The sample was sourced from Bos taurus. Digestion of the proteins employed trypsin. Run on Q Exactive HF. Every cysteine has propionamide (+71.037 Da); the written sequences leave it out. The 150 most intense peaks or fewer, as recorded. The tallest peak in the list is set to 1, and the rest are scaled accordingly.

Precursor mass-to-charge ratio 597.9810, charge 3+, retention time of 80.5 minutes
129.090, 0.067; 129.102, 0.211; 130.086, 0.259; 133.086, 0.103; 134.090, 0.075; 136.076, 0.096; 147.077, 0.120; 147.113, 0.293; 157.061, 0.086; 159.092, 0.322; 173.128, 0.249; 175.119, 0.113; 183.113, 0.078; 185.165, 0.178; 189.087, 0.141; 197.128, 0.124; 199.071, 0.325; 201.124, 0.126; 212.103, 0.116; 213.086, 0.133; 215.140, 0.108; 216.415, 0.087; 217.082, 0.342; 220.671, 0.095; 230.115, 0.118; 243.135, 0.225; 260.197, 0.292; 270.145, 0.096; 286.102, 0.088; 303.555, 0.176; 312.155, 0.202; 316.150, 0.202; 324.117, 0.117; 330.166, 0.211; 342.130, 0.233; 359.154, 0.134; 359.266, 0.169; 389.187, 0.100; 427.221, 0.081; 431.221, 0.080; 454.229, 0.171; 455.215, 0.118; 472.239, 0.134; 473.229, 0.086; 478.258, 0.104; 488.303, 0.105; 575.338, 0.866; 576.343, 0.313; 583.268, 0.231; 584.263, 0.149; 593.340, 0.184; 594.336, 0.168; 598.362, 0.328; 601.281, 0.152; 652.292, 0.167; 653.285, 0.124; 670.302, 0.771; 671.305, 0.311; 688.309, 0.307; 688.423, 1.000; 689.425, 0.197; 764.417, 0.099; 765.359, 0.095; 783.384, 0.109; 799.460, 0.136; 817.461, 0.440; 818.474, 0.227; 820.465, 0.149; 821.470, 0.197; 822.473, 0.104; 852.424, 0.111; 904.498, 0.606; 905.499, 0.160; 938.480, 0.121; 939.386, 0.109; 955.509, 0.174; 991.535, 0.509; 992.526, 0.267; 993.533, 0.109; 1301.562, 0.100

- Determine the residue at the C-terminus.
  Lysine, symbol K.

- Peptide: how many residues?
  Its length is 16 residues.

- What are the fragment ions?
  147.113 is y1, 260.197 is y2, 359.266 is y3, 488.303 is y4, 575.338 is y5, 688.423 is y6, 817.461 is y7, 904.498 is y8, 991.535 is y9, 230.115 is b2, 359.154 is b3, 472.239 is b4, 601.281 is b5, 688.309 is b6, 129.102 is y1-H2O, 130.086 is y1-NH3, 799.460 is y7-H2O, 212.103 is b2-H2O, 213.086 is b2-NH3, 342.130 is b3-NH3, 454.229 is b4-H2O, 455.215 is b4-NH3, 583.268 is b5-H2O, 584.263 is b5-NH3, 670.302 is b6-H2O, 783.384 is b7-H2O, 173.128 is int. SL-CO, 183.113 is int. SL-H2O, 189.087 is int. ES-CO, 199.071 is int. ES-H2O, 201.124 is int. SL, 215.140 is int. EL-CO, 217.082 is int. ES, 243.135 is int. EL, 312.155 is int. LES-H2O, 316.150 is int. SEV, 330.166 is int. LES, 576.343 is y5 M+1, 671.305 is b6-H2O M+1, 689.425 is y6 M+1, 905.499 is y8 M+1

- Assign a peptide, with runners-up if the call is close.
  QTELESLSSELSEVLK, 99%

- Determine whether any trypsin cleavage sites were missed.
  Zero missed sites.

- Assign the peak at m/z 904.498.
  Peak at m/z 904.498, assigned y8: the last 8 residues (SELSEVLK), charge 1+.